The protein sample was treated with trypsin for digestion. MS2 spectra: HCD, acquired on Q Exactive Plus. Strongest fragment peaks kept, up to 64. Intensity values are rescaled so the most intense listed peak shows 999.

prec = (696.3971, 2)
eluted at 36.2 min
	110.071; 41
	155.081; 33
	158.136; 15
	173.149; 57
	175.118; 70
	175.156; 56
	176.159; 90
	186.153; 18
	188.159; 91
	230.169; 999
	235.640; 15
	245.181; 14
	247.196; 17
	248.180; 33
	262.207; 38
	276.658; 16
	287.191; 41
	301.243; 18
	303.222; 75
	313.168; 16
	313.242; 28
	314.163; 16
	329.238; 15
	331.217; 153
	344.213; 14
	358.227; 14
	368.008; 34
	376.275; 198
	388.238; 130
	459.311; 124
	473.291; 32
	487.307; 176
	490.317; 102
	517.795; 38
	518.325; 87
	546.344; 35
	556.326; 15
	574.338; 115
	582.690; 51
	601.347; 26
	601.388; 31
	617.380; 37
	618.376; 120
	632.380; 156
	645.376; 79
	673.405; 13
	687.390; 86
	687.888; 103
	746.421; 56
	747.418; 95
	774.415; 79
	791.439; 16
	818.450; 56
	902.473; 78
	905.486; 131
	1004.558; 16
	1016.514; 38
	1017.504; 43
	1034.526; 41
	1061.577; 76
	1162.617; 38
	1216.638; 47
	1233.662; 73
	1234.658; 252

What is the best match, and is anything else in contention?
[TMT6plex]-TGVSAEQNK[TMT6plex] (prob. 0.99)

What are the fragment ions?
230.169	whole tag
376.275	y1
487.307	b3
331.217	b1
905.486	y6
388.238	b2
459.311	a3
618.376	y3
574.338	b4
687.888	p-NH3++
490.317	y2
747.418	y4
687.390	p-H2O++
774.415	b6
645.376	b5
902.473	b7
1061.577	y8
303.222	a1
746.421	a6
818.450	y5
1016.514	b8
617.380	a5
546.344	a4
473.291	y2-NH3
601.347	y3-NH3
1004.558	y7
556.326	b4-H2O